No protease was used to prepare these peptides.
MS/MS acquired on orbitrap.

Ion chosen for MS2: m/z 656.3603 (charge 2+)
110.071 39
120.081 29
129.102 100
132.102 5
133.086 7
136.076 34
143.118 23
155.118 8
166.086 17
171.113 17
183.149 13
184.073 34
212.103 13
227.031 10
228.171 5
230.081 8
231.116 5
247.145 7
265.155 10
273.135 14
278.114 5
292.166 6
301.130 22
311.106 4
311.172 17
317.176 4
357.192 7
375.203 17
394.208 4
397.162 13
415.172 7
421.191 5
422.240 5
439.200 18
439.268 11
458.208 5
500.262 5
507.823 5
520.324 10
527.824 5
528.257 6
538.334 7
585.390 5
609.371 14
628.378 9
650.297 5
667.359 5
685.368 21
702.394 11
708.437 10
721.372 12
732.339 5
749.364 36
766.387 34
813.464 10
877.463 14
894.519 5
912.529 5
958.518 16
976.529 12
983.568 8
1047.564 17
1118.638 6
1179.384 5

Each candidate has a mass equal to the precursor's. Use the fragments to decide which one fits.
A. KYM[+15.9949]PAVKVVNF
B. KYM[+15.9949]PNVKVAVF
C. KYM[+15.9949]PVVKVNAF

B: KYM[+15.9949]PNVKVAVF.

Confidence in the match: 99%
Peak annotations: 120.081 = immonium F, 136.076 = immonium Y, 166.086 = y1, 247.145 = y2-H2O, 265.155 = y2, 292.166 = b2, 311.172 = internal PNV, 375.203 = b3-CH4SO, 421.191 = b3-H2O, 439.200 = b3, 439.268 = internal PNVK, 458.208 = internal M[+15.9949]PNV, 538.334 = internal PNVKV, 609.371 = internal PNVKVA, 650.297 = b5, 685.368 = b6-CH4SO, 721.372 = a6, 732.339 = b6-NH3, 749.364 = b6, 813.464 = b7-CH4SO, 877.463 = b7, 912.529 = b8-CH4SO, 958.518 = b8-H2O, 976.529 = b8, 983.568 = b9-CH4SO, 1047.564 = b9